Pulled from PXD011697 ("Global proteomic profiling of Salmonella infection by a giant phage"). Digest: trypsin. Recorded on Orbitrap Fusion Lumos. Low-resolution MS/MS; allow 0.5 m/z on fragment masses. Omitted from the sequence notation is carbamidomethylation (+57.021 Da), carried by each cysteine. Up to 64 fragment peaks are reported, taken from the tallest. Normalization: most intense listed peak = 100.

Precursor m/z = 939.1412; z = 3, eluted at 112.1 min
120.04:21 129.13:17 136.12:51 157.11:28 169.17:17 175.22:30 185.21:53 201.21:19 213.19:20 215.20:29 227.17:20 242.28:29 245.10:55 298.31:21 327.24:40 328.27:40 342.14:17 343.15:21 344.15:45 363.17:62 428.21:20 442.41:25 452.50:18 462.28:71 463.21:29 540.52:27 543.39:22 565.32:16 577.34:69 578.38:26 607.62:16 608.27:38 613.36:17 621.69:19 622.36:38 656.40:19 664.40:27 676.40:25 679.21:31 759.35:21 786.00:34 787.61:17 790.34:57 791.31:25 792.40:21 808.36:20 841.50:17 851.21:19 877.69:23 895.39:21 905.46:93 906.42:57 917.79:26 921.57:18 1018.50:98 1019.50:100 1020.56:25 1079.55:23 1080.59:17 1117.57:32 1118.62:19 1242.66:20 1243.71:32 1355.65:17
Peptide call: LAGINASHLSDYLVDEVLDNVDVSTR, probability 99%
Formula: C121H195N33O44
Calculated mass: 2814.4036 Da
Error: -0.6 ppm
Bonds covered: 14 of 25
Precursor neutral mass: 2814.402 Da
Annotation:
Y immonium	136.12
a2 or y1-H2O	157.11
y1	175.22
b2	185.21
b3	242.28
a4	327.24
y3	363.17
y4	462.28
y4 M+1	463.21
y5	577.34
y5 M+1	578.38
y6	676.40
y14++	787.61
y7	790.34
y7 M+1	791.31
y8	905.46
y8 M+1	906.42
y9	1018.50
b11	1079.55
b11 M+1	1080.59
y10	1117.57
y10 M+1	1118.62
b12	1242.66
b13	1355.65